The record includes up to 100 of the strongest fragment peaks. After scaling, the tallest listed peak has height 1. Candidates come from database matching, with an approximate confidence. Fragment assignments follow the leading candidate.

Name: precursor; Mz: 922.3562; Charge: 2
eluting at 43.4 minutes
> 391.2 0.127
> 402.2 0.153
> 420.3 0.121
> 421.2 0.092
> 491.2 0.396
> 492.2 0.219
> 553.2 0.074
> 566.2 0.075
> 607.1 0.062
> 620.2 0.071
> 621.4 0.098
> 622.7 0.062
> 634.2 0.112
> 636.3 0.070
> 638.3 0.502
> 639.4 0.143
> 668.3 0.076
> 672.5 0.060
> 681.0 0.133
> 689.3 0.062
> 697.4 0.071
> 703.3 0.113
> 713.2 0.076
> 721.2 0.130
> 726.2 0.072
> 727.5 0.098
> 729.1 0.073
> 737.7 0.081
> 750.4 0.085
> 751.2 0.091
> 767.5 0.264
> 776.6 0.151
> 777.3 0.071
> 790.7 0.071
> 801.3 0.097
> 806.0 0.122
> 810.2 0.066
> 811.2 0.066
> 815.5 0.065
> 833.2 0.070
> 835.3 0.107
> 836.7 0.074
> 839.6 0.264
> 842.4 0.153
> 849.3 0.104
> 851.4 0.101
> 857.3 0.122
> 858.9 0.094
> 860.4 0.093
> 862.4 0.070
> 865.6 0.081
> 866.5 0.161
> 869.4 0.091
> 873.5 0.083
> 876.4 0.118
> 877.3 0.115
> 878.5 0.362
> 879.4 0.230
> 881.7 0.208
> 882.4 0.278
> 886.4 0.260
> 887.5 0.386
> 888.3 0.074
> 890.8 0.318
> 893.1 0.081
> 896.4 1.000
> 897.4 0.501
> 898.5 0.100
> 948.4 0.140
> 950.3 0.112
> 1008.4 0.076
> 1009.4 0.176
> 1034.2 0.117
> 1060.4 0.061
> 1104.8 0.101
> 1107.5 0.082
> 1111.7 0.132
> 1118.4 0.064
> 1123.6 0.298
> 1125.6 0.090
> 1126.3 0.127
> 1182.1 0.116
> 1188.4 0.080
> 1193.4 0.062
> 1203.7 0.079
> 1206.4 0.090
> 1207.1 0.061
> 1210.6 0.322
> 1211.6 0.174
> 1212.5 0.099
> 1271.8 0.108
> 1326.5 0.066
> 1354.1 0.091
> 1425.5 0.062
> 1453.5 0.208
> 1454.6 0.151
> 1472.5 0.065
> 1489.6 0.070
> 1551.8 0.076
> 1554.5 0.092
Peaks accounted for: 420.3: y4, 491.2: y5 +A, 638.3: y6 +F, 896.4: y8 +EE, 1009.4: y9 +I, 1123.6: y10 +N, 1210.6: y11 +S, 1453.5: y12 +Y(ph), 727.5: y12++, 391.2: b3 +M(ox)NE, 634.2: b4 +Y(ph), 721.2: b5 +S, 835.3: b6 +N, 948.4: b7 +I, 1206.4: b9 +EE, 402.2: y4-H2O, 620.2: y6-H2O, 553.2: y10-H2O++, 1193.4: y11-NH3, 1060.4: b8-NH3, 1188.4: b9-H2O, 639.4: y6 M+1, 897.4: y8 M+1, 1211.6: y11 M+1, 1454.6: y12 M+1
What it could be:
1. M(ox)NEY(ph)SNIEEFAEGSK (99%)
Modifications: oxidation on M1 and phosphorylation on Y4
Chemical formula: C74H111N18O33PS
Monoisotopic mass: 1842.7019 Da
Cleavages seen: 8 of 14
Protein's organism: Homo sapiens
Precursor neutral mass: 1842.698 Da
Cleavage: one end was not made by the enzyme
Residues the ladder does not order: M1-E3, E12-K15

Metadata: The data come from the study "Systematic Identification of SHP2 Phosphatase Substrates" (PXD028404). Biological source: Homo sapiens. Sample conditions: strain: HEK293 SHP2 knockout; material: cells; genotype: SHP2 C459S/D425A substrate-trapping mutant. Protease for the digest: trypsin. Spectra were recorded on LTQ Orbitrap Velos using CID fragmentation. Expect fragment mass errors of up to 0.5 m/z.